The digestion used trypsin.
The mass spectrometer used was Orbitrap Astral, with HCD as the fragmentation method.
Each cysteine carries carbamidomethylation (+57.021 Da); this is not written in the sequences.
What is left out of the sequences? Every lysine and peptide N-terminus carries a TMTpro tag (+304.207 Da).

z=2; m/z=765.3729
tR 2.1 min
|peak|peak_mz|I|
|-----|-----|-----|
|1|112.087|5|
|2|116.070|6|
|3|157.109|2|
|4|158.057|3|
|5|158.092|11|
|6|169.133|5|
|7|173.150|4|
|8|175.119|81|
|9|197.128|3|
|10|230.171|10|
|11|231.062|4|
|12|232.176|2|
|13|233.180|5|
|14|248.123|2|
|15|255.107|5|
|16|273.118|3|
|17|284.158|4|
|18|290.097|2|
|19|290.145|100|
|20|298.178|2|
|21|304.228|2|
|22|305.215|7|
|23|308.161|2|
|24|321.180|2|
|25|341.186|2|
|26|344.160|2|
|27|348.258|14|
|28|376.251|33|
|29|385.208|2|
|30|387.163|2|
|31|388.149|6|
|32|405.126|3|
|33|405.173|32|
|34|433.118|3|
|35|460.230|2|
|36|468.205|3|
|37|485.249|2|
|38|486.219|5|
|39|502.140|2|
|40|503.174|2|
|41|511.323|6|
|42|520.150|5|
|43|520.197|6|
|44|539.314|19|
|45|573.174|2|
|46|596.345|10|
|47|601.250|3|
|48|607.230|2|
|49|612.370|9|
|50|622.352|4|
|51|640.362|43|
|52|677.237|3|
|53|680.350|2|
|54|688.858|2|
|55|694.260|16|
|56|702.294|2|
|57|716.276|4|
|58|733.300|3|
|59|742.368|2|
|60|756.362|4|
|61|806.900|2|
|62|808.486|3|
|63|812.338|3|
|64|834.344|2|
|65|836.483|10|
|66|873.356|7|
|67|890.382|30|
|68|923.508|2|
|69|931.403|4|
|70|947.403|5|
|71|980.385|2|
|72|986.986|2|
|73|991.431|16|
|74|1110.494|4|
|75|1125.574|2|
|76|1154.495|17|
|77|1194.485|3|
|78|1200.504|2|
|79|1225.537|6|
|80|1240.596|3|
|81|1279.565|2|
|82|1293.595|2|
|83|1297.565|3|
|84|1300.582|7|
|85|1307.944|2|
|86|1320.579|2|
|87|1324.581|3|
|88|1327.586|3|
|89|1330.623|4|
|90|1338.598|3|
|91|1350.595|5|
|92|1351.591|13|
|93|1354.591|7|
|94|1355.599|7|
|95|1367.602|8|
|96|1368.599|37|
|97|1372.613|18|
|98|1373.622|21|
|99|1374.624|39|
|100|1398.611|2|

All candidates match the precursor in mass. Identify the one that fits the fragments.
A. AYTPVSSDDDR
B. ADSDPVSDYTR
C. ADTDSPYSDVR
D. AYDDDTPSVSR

Final answer: A, AYTPVSSDDDR.

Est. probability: 99%
Peak labels:
112.09,imm R-NH3
157.11,y1-H2O
158.09,y1-NH3
169.13,int. PV-CO
175.12,y1
197.13,int. PV
231.06,int. DD
273.12,y2-NH3
284.16,int. PVS
290.10,int. SSD
290.15,y2
298.18,int. TPV
305.22,intact tag
348.26,a1
376.25,b1
385.21,int. TPVS
387.16,y3-H2O
388.15,y3-NH3
405.13,int. SSDD
405.17,y3
433.12,int. SDDD
486.22,int. PVSSD
503.17,y4-NH3
511.32,a2
520.20,y4
539.31,b2
607.23,y5
612.37,a3
622.35,b3-H2O
640.36,b3
677.24,y6-NH3
694.26,y6
756.36,precursor-H2O 2+
808.49,a5
836.48,b5
873.36,y8-NH3
890.38,y8
923.51,b6
991.43,y9
1125.57,b8
1154.50,y10
1240.60,b9